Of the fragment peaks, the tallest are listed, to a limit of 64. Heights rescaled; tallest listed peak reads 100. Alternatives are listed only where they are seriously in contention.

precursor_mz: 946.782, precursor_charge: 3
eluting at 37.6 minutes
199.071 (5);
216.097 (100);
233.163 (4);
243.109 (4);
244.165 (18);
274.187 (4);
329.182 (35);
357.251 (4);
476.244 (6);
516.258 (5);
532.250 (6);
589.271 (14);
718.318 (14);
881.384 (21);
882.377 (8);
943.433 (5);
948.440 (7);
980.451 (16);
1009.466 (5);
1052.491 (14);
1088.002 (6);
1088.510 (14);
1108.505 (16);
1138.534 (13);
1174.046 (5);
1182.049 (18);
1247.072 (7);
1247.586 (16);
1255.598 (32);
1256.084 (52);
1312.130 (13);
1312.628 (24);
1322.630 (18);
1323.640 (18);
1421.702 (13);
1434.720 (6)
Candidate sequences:
1. SQIFSTASDNQHTVTIQVYEGERPM | firm, 99%
Mods: none
Share of listed intensity explained: 76%
Bonds covered: 14 of 24
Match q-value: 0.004
Order not fixed by the main ion series: S1-Q2, S8-T13, T15-I16, E22-M25
Annotated peaks:
199.07,b2-NH3
216.10,b2
243.11,int NQ
329.18,b3
476.24,b4
532.25,y4
589.27,y5
718.32,y6
881.38,y7
980.45,y8
1052.49,y18 2+
1088.00,y19 2+
1088.51,y19 2+ iso1
1108.51,y9
1138.53,y20 2+
1182.05,y21 2+
1247.07,y22-NH3 2+
1255.60,y22 2+
1312.13,y23 2+
1312.63,y23 2+ iso1
1322.63,y11
1323.64,y11 iso1
1421.70,y12

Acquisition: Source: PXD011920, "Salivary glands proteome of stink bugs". Comparative proteomics of salivary glands from two phytophagous stink bugs, the invasive brown marmorated stink bug and the native southern green stink bug, to characterise salivary proteins potentially involved in plant-insect interactions. Salivary glands were dissected from mature females of each species and analysed by LC-MS/MS. Recorded for this sample: material: salivary glands (mature females); extract: soluble protein, trypsin digest. Enzyme used for proteolysis: trypsin. Which instrument? Q Exactive Plus.